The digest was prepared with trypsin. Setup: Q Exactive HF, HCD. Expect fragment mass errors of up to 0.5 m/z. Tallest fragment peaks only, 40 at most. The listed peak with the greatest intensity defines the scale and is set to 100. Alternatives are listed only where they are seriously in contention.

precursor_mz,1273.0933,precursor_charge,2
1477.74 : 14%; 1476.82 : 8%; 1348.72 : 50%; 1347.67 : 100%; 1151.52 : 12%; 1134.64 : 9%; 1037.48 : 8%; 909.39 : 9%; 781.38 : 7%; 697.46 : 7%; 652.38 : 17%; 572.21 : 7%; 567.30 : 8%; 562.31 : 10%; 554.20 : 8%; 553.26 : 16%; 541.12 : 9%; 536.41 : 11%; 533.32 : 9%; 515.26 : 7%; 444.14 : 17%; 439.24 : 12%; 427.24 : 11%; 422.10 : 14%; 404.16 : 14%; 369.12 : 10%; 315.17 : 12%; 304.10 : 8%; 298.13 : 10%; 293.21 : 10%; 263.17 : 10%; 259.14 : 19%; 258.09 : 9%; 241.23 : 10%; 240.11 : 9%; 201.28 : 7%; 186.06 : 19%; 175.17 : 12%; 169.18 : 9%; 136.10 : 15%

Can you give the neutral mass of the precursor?
(m/z − 1.00728) × 2 = 2544.172 Da.

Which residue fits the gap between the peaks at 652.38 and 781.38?
A difference of 129.00 is observed; it matches glutamate (E), residue mass 129.04.

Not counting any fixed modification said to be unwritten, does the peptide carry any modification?
No.

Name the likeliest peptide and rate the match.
{"GQEEYVLSYEPVNQQEVNYTR": "99%"}

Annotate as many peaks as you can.
1347.67: y11, 1348.72: y11+i, 186.06: b2, 259.14: y2-NH3, 652.38: y5, 444.14: b4, 553.26: y4, 136.10: imm Y, 422.10: y3-NH3, 175.17: y1, 1151.52: y9, 315.17: b3, 439.24: y3, 427.24: b4-NH3, 298.13: b3-NH3, 909.39: y7, 169.18: b2-NH3, 258.09: y2-H2O, 1476.82: y12, 554.20: y4+i, 1037.48: y8, 781.38: y6

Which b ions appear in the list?
b2, b3 and b4.